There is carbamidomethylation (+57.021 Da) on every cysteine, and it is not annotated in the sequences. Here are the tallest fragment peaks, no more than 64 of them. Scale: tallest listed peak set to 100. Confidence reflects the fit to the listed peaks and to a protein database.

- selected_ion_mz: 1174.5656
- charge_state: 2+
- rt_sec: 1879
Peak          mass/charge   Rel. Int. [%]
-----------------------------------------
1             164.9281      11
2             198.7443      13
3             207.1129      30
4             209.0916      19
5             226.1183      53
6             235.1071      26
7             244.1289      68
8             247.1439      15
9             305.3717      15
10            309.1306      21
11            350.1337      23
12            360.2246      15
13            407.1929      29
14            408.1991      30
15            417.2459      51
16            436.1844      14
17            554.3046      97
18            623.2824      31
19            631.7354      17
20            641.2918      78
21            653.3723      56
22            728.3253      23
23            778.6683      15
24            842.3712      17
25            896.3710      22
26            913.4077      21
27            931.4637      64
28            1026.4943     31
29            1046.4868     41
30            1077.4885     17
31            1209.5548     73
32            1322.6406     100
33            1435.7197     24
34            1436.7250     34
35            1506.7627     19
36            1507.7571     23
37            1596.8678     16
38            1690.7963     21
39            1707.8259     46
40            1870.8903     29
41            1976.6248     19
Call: AYDKYSNAILYDYDVHGNVK
Chance of being right: 99%
Mods: none; Molecular formula: C107H154N26O34; Theoretical neutral mass: 2347.1121 Da; Precursor error: +1.9 ppm; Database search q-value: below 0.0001; Protein match: YD repeat protein (Fjoh_0606, A5FMC0); Location: 2373-2392; Protein's organism: Flavobacterium johnsoniae; Neutral mass: 2347.117 Da; Order not shown by the fragments: A1-Y2, Y13-D14, N18-K20
Identified fragments: 207.1129 = a2 | 235.1071 = b2 | 244.1289 = int DK | 309.1306 = int HGN | 350.1337 = b3 | 360.2246 = y3 | 407.1929 = int YDK | 408.1991 = int VHGN | 417.2459 = y4 | 436.1844 = int YSNA | 554.3046 = y5 | 623.2824 = b5-H2O | 641.2918 = b5 | 653.3723 = y6 | 728.3253 = b6 | 842.3712 = b7 | 896.3710 = b8-NH3 | 913.4077 = b8 | 931.4637 = y8 | 1026.4943 = b9 | 1046.4868 = y9 | 1209.5548 = y10 | 1322.6406 = y11 | 1435.7197 = y12 | 1436.7250 = y12 isotope | 1506.7627 = y13 | 1507.7571 = y13 isotope | 1690.7963 = y15-NH3 | 1707.8259 = y15 | 1870.8903 = y16

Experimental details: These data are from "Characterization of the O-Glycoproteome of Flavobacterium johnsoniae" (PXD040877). This one is from Flavobacterium johnsoniae UW101. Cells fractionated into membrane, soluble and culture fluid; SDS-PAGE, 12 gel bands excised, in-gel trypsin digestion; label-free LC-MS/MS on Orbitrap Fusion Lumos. The sample: strain: UW101; extract: SDS-PAGE gel bands, trypsin digest. Protease for the digest: trypsin. Recorded on Orbitrap Fusion Lumos.